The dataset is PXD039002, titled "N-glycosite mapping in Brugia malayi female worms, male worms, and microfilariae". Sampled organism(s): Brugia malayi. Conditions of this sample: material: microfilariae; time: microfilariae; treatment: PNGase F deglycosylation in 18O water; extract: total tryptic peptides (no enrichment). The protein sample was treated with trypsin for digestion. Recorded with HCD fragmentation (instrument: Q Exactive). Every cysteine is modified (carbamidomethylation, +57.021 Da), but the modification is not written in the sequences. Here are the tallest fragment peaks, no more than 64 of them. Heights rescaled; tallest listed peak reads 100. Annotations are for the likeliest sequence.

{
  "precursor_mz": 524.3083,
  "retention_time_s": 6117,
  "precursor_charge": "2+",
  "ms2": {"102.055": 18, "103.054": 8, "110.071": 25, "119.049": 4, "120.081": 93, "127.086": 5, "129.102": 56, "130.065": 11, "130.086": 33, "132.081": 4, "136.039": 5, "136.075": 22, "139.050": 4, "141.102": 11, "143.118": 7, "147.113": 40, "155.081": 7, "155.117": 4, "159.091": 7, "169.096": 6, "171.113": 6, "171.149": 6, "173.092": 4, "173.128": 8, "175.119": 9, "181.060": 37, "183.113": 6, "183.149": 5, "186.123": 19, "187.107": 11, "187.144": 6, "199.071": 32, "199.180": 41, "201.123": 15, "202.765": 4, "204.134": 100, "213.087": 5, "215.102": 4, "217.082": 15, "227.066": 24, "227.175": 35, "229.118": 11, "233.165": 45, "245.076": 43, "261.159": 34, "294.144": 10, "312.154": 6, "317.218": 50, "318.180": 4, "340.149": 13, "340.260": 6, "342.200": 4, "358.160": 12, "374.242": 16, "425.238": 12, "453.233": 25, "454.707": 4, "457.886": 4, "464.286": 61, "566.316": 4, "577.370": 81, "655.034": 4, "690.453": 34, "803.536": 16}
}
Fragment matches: 102.055 = a1, 120.081 = imm F, 129.102 = y1-H2O, 130.086 = y1-NH3, 143.118 = int LG-CO, 147.113 = y1, 171.113 = int LG, 186.123 = y2-H2O, 187.107 = y2-NH3, 199.180 = int LL-CO, 201.123 = int DL-CO, 204.134 = y2, 217.082 = a2, 227.066 = b2-H2O, 227.175 = int LL, 229.118 = int DL, 233.165 = int LF-CO, 245.076 = b2, 261.159 = int LF, 317.218 = y3, 318.180 = int FLG, 340.149 = b3-H2O, 340.260 = int LLL, 342.200 = int DLL, 358.160 = b3, 374.242 = int LLF, 453.233 = b4-H2O, 464.286 = y4, 566.316 = b5-H2O, 577.370 = y5, 690.453 = y6, 803.536 = y7
Candidate peptides:
- EDLLLFLGK 99%
Precursor mass error: +0.8 ppm; Matched intensity: 77%; Bond coverage: 7 of 8; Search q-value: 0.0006; Source protein: Zinc finger CCCH domain-containing protein 14 (bma-sut-2, A0A0K0JQA8); Order taken from the database: E1-D2